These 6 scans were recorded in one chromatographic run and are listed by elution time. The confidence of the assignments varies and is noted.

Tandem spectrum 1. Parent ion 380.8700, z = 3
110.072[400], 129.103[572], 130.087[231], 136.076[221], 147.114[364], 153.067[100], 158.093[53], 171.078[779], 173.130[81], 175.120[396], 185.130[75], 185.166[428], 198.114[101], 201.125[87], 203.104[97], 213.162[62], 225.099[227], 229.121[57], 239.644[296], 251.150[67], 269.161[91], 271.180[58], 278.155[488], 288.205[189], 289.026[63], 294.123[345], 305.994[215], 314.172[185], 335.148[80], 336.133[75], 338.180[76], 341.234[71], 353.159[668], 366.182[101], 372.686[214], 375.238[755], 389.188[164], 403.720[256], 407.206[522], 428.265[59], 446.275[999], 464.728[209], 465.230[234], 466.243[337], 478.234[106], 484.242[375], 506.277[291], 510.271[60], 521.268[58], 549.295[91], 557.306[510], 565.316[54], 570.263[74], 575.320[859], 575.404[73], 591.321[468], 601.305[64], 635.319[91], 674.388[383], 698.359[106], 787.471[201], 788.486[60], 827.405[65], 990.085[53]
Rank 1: (+42.01)-SSHIVEASIR (very likely)
Modifications: acetylation on the N-terminus
Matched intensity: 33%
Taxon: Homo sapiens
Neutral mass: 1139.588 Da
Peak labels: [(110.07, "imm H"), (158.09, "y(1)-NH3"), (175.12, "y(1)"), (271.18, "y(2)-NH3"), (288.21, "y(2)"), (336.13, "b(3)-H2O"), (375.24, "y(3)"), (428.27, "y(4)-H2O"), (446.28, "y(4)"), (557.31, "y(5)-H2O"), (575.32, "y(5)"), (674.39, "y(6)"), (787.47, "y(7)")]

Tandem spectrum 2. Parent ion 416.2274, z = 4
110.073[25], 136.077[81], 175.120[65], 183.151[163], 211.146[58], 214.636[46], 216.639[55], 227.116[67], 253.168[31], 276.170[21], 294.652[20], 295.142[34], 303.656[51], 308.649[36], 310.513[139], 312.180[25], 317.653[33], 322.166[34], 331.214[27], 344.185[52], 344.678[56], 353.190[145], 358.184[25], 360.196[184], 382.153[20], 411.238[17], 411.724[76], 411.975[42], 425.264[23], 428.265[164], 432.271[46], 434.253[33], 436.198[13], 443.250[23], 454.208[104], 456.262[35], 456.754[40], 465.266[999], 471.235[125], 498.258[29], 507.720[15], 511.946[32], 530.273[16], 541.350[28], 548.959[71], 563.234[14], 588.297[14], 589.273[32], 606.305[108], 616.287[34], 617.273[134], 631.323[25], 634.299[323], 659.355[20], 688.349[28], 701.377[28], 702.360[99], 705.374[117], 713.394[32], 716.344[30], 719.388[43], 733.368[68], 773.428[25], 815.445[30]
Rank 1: QARDYVPIATDRTR (near certain)
Modifications: none
Matched intensity: 76%
Taxon: Homo sapiens
Neutral mass: 1660.880 Da
Peak labels: [(136.08, "imm Y"), (175.12, "y(1)"), (183.15, "PI-CO internal"), (211.15, "PI internal"), (216.64, "y(3)++"), (227.12, "b(4)-H2O++"), (276.17, "y(2)"), (308.65, "b(5)-H2O++"), (310.51, "y(8)+++"), (317.65, "b(5)++"), (358.18, "b(6)-H2O++"), (360.20, "y(6)++"), (411.72, "parent-H2O++++"), (411.98, "parent-H2O++++ 13C"), (432.27, "y(3)"), (454.21, "b(4)-NH3"), (456.26, "y(8)-H2O++"), (456.75, "y(8)-NH3++"), (465.27, "y(8)++"), (471.24, "b(4)"), (498.26, "PIATD internal"), (511.95, "y(13)+++"), (530.27, "y(4)-NH3"), (606.31, "a(5)"), (616.29, "b(5)-H2O"), (617.27, "b(5)-NH3"), (631.32, "y(5)-NH3"), (634.30, "b(5)"), (701.38, "y(6)-H2O"), (702.36, "y(6)-NH3"), (705.37, "a(6)"), (716.34, "b(6)-NH3"), (719.39, "y(6)"), (733.37, "b(6)"), (815.45, "y(7)-NH3")]

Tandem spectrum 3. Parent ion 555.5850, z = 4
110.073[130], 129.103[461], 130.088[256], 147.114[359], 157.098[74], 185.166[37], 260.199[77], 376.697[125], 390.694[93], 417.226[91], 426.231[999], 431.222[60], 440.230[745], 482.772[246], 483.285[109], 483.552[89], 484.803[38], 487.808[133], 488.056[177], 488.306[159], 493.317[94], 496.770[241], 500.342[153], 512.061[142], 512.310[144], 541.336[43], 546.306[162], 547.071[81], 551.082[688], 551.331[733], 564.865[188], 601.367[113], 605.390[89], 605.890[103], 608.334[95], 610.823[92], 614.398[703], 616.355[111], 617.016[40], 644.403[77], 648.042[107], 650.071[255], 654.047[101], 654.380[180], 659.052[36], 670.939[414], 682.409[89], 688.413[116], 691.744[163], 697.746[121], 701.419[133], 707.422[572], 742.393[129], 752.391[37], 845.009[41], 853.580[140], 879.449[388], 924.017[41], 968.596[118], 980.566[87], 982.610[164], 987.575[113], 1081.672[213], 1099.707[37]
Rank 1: VGDLRNSHIVEASIRAKLIK (near certain)
Modifications: none
Matched intensity: 68%
Neutral mass: 2218.311 Da
Peak labels: [(110.07, "imm H"), (129.10, "a(2)"), (130.09, "y(1)-NH3"), (147.11, "y(1)"), (157.10, "b(2)"), (260.20, "y(2)"), (431.22, "b(8)-H2O++"), (440.23, "b(8)++"), (487.81, "y(17)++++"), (488.06, "y(17)++++ 13C"), (488.31, "y(17)++++ 13C2"), (493.32, "y(13)+++"), (496.77, "b(9)++"), (500.34, "y(9)++"), (546.31, "b(10)++"), (551.08, "parent-H2O++++"), (551.33, "parent-NH3++++"), (564.87, "y(10)++"), (605.39, "y(11)-H2O++"), (605.89, "y(11)-NH3++"), (610.82, "b(11)++"), (614.40, "y(11)++"), (616.36, "b(17)+++"), (650.07, "y(17)+++"), (654.05, "b(18)+++"), (654.38, "b(18)+++ 13C"), (670.94, "y(12)++"), (688.41, "y(18)+++"), (691.74, "b(19)+++"), (707.42, "y(19)+++"), (742.39, "b(7)"), (879.45, "b(8)"), (924.02, "b(17)++"), (980.57, "b(18)++")]

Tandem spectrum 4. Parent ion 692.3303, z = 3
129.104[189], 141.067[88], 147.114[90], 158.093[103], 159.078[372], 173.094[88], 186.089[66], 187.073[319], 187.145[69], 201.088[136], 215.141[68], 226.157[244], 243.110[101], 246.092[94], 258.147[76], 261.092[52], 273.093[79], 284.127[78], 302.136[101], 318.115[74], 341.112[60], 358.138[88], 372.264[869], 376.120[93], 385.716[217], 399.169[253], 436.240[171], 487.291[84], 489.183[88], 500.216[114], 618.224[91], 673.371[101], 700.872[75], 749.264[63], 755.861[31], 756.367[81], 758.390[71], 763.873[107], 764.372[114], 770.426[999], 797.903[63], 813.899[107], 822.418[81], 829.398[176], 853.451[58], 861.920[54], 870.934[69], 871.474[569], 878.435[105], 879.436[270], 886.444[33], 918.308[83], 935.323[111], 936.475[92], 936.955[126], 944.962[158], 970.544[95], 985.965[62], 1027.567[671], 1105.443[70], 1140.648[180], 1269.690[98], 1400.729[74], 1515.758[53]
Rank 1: N(+0.98)AMNQDMEIGVTPWDPKK (near certain)
Modifications: deamidation on N1
Matched intensity: 77%
Taxon: Homo sapiens
Neutral mass: 2073.969 Da
Peak labels: [(129.10, "y(1)-H2O"), (147.11, "y(1)"), (159.08, "a(2)"), (187.07, "b(2)"), (226.16, "PK internal"), (243.11, "NQ internal"), (246.09, "MN internal"), (258.15, "GVT internal"), (261.09, "ME internal"), (318.12, "b(3)"), (358.14, "NQD internal"), (372.26, "y(3)"), (376.12, "DME internal"), (385.72, "y(6)++"), (399.17, "PWD internal"), (436.24, "y(7)++"), (487.29, "y(4)"), (489.18, "MNQD internal"), (500.22, "TPWD internal"), (673.37, "y(5)"), (700.87, "y(12)++"), (758.39, "y(13)++"), (770.43, "y(6)"), (813.90, "y(14)-NH3++"), (822.42, "y(14)++"), (871.47, "y(7)"), (879.44, "y(15)++"), (918.31, "b(8)-NH3"), (935.32, "b(8)"), (944.96, "y(16)++"), (970.54, "y(8)"), (1027.57, "y(9)"), (1105.44, "b(10)"), (1140.65, "y(10)"), (1269.69, "y(11)"), (1400.73, "y(12)"), (1515.76, "y(13)")]

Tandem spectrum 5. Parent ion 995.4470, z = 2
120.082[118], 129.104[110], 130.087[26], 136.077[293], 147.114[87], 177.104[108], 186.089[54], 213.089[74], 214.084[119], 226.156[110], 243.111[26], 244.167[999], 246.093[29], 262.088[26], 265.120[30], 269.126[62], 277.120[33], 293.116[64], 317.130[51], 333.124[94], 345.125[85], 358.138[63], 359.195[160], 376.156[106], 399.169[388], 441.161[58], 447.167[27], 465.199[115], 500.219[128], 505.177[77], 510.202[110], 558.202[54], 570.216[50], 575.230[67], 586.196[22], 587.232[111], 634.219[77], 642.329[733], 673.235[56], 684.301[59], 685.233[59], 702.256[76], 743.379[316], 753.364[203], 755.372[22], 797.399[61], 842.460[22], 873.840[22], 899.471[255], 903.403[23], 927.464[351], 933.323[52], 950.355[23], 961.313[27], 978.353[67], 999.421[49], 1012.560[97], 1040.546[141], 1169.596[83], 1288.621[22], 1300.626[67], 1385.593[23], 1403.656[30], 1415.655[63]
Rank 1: (+43.01)-NAMN(+0.98)QDMEIGVTPWDPK (long shot) / (+43.01)-NAMNQ(+0.98)DMEIGVTPWDPK (long shot) / (+43.01)-N(+0.98)AMNQDMEIGVTPWDPK (long shot)
Taxon: Homo sapiens
Neutral mass: 1988.879 Da
Peak labels (best match): [(129.10, "y(1)-H2O"), (130.09, "y(1)-NH3"), (147.11, "y(1)"), (226.16, "y(2)-H2O"), (244.17, "y(2)"), (359.20, "y(3)"), (399.17, "PWD internal"), (500.22, "TPWD internal"), (586.20, "b(5)-NH3"), (642.33, "y(5)"), (743.38, "y(6)"), (899.47, "y(8)"), (961.31, "b(8)-NH3"), (1012.56, "y(9)")]

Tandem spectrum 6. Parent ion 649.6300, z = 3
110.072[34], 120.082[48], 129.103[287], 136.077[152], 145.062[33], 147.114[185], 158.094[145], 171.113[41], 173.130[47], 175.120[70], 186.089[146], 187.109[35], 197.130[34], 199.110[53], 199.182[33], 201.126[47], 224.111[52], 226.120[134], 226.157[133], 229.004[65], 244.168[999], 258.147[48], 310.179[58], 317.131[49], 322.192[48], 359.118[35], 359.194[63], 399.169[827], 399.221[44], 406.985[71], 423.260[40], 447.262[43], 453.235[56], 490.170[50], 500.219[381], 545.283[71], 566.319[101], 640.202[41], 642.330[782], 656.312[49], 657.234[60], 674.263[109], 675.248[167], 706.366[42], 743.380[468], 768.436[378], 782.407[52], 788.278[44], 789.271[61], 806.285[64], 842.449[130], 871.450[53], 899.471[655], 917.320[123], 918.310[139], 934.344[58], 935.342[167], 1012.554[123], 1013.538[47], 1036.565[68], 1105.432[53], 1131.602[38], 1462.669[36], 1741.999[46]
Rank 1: NAMN(+0.98)QDMEIGVTPWDPK (toss-up) / NAMNQ(+0.98)DMEIGVTPWDPK (toss-up)
Taxon: Homo sapiens
Neutral mass: 1945.868 Da
Peak labels (best match): [(129.10, "y(1)-H2O"), (147.11, "y(1)"), (158.09, "a(2)"), (171.11, "IG internal"), (173.13, "VT-CO internal"), (186.09, "b(2)"), (199.11, "TP internal"), (201.13, "VT internal"), (226.16, "y(2)-H2O"), (244.17, "y(2)"), (258.15, "GVT internal"), (317.13, "b(3)"), (359.19, "y(3)"), (399.17, "PWD internal"), (500.22, "TPWD internal"), (545.28, "y(4)"), (642.33, "y(5)"), (657.23, "b(6)-H2O"), (675.25, "b(6)"), (743.38, "y(6)"), (788.28, "b(7)-H2O"), (789.27, "b(7)-NH3"), (806.29, "b(7)"), (842.45, "y(7)"), (899.47, "y(8)"), (917.32, "b(8)-H2O"), (918.31, "b(8)-NH3"), (935.34, "b(8)"), (1012.55, "y(9)"), (1105.43, "b(10)")]

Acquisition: Organism of origin: Homo sapiens. The proteins had been digested by trypsin. The fragments were produced by HCD.